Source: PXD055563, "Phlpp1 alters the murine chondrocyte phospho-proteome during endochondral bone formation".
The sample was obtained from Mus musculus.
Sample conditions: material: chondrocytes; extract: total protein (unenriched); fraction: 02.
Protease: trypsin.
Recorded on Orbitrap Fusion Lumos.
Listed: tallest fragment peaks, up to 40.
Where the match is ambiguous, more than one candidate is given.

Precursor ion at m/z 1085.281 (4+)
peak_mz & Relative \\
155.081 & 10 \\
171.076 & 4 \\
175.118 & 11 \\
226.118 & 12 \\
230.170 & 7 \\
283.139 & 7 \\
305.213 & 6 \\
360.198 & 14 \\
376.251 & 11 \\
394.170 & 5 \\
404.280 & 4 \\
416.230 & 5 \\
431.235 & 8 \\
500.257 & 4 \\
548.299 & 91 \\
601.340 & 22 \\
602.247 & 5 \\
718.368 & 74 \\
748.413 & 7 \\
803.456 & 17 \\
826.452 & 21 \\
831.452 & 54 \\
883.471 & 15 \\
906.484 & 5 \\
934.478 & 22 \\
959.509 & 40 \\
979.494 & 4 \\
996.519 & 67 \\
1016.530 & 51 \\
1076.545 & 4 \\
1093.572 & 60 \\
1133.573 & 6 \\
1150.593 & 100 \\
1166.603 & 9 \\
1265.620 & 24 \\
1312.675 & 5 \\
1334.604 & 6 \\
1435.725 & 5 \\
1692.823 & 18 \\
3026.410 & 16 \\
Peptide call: (tmtpro)-AGDP(ox)GLQGP(ox)AGAP(ox)GEK(tmtpro)GEP(ox)GDDGP(ox)SGLDGPP(ox)GPQGLAGQR (confidence 40%)
Measured neutral mass: 4337.095 Da
Annotation: {"1150.593": "y12", "548.299": "b3", "718.368": "b5", "996.519": "y10", "1093.572": "y11", "831.452": "b6", "1016.530": "b8", "959.509": "b7", "1265.620": "y13", "601.340": "y6", "826.452": "y8", "1692.823": "y18", "803.456": "a6", "883.471": "y9", "360.198": "y3", "226.118": "int. PQ", "376.251": "b1", "175.118": "y1", "155.081": "int. GP", "431.235": "y4", "748.413": "int. EK(tmtpro)GE", "283.139": "int. GPQ", "1133.573": "y12-NH3", "305.213": "cleaved tag", "1435.725": "y15", "171.076": "int. P(ox)G", "979.494": "y10-NH3", "1076.545": "y11-NH3"}